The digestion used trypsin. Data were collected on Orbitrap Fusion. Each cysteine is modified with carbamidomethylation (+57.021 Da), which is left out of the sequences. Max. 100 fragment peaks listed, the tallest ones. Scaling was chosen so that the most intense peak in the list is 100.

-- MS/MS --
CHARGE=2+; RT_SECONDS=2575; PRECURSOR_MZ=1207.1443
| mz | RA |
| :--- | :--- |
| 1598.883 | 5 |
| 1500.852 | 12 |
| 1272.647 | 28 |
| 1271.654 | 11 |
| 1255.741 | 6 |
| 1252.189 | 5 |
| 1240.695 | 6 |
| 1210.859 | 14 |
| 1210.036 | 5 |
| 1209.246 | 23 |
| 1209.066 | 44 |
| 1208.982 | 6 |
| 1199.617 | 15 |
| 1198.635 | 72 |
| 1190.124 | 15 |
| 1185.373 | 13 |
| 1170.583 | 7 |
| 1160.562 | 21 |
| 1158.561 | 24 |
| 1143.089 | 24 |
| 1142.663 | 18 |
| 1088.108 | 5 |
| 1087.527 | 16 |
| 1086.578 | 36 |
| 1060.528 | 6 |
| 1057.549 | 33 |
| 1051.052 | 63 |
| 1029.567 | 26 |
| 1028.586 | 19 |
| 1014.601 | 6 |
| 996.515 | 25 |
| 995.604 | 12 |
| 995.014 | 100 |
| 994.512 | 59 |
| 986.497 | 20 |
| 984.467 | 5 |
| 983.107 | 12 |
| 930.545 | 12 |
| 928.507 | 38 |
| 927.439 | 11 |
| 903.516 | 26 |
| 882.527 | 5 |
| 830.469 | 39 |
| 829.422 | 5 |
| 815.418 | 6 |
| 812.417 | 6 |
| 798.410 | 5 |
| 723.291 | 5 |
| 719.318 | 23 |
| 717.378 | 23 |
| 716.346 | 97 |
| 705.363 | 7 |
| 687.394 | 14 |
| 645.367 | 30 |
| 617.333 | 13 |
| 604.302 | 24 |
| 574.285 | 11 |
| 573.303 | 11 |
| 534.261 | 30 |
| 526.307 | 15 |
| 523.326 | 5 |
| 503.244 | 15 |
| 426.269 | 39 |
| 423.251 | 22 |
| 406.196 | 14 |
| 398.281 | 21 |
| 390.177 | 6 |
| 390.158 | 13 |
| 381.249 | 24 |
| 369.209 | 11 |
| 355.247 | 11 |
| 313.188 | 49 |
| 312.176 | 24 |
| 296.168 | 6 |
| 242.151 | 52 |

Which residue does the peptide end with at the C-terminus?
R, that is, arginine.

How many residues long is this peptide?
It contains 21 residues.

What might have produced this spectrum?
IQALPYEITLITNNLPSGYHR
How sure: 0.99
Could also be: -

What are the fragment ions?
995.01: y17++ isotope, 716.35: y6, 1198.64: p-NH3++, 1051.05: y18++, 994.51: y17++, 242.15: b2, 313.19: b3, 426.27: b4, 928.51: b8, 1086.58: y19++, 1029.57: b9, 312.18: y2, 604.30: int(PYEIT), 1158.56: y10, 717.38: int(PYEITL), 1142.66: b10, 406.20: int(YEI), 1271.65: y11, 812.42: y7-NH3, 815.42: b7, 1255.74: b11, 523.33: b5, 798.41: b7-NH3, 829.42: y7, 1598.88: y14

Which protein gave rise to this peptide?
Argininosuccinate lyase (argH, A0AAC9D488, Flavobacterium anhuiense), residues 299 to 319.